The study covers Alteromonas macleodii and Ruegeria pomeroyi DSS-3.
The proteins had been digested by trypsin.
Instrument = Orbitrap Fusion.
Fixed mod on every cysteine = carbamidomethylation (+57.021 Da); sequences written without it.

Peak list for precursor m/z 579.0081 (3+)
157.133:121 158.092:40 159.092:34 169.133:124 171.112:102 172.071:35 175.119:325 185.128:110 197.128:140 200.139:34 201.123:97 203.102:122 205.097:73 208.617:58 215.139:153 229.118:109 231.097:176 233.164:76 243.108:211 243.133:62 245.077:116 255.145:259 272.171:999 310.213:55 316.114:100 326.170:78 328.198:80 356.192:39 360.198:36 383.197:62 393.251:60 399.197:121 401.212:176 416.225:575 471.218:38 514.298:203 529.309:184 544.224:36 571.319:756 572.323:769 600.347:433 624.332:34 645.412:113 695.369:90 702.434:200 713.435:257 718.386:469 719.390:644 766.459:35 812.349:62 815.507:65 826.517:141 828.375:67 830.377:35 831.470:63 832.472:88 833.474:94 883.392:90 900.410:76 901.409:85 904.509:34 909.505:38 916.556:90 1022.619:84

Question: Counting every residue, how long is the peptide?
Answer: It has 18 residues.

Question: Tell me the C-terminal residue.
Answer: Arginine, R.

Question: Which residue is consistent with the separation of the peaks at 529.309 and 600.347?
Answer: Observed 71.038, residue mass 71.037, matched to alanine (A).

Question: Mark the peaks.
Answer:
  175.119 y1 +R
  416.225 y4 +PGS
  208.617 y4^2
  529.309 y5 +L
  600.347 y6 +A
  713.435 y7 +L
  826.517 y8 +L
  231.097 b2 +TE
  909.505 b10
  158.092 y1-17
  399.197 y4-17
  326.170 b3-18
  383.197 b4-18
  624.332 b7-18
  695.369 b8-18
  203.102 a2
  310.213 internal PVL

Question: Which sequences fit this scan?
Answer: {"TELGLGAAPVLLALPGSR": "99%"}